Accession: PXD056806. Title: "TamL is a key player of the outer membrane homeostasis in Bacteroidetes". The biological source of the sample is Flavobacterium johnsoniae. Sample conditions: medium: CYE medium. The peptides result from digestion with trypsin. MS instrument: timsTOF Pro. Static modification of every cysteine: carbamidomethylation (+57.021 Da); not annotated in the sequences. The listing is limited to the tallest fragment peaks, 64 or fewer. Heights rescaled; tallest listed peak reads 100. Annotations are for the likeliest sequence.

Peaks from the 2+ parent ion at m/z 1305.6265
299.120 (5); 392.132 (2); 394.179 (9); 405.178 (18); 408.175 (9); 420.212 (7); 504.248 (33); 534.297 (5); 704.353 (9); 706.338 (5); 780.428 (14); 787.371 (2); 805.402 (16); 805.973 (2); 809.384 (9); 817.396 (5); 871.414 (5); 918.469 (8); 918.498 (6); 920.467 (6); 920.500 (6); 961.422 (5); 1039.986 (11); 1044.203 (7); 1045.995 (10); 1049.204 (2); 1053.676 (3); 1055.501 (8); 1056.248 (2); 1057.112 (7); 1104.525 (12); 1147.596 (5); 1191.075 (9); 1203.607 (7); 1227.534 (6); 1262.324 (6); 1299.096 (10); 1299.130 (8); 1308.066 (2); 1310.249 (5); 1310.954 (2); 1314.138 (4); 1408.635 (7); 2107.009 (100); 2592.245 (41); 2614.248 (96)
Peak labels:
  405.178 b4
  504.248 b5
  704.353 y6
  787.371 b7
  805.402 y7
  918.469 y8
  1203.607 y11
  1227.534 b11-NH3
  2107.009 y18
Suggested sequence: MTTAVPWQSQNYGDLITNGINMR
Probability correct: 0.90
PTMs: none
Molecular formula: C112H176N32O36S2
Monoisotopic mass: 2609.2366 Da
Error: +0.7 ppm
Explained intensity: 35%
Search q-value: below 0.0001
Protein: Iron complex outermembrane recepter protein (SAMN05444388_102383, A0A1M5J4K2)
Species: Flavobacterium johnsoniae